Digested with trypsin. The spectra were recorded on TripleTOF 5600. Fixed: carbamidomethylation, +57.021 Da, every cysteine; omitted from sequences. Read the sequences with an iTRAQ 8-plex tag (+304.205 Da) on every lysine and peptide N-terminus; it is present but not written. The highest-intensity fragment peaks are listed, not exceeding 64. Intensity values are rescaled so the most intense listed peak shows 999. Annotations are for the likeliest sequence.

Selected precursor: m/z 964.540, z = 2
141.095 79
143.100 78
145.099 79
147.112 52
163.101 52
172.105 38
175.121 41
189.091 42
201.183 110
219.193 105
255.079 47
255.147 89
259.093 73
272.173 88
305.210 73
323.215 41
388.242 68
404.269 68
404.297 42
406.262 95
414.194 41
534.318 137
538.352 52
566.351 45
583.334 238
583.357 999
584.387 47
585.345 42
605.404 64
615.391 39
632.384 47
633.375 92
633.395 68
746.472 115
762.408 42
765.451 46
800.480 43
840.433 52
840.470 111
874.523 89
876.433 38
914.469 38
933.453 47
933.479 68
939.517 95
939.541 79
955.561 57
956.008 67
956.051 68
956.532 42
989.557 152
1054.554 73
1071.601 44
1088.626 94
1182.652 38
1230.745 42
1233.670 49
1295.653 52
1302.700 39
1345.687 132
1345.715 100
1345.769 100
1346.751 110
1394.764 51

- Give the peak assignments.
  175.121	y1
272.173	y2
583.357	y5
840.470	y8
939.517	y9
1054.554	y10
1394.764	y13
406.262	b1
534.318	b2
633.395	b3
746.472	b4
874.523	b5
989.557	b6
1088.626	b7
1345.715	b10
255.147	y2-NH3
1071.601	b7-NH3
605.404	a3
305.210	tag ion

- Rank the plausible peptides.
  #1 TQVLQDVAADPTLPR | 99%

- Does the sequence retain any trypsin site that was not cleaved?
  None were missed.

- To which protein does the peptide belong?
  TFIIS-type domain-containing protein (Ahy_Scaffold6g108134, A0A444WPF1), residues 191 to 205; it is shared, with other genes numbering 1.

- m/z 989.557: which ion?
  That peak, m/z 989.557, is b6: the first 6 residues (TQVLQD), charge 1+.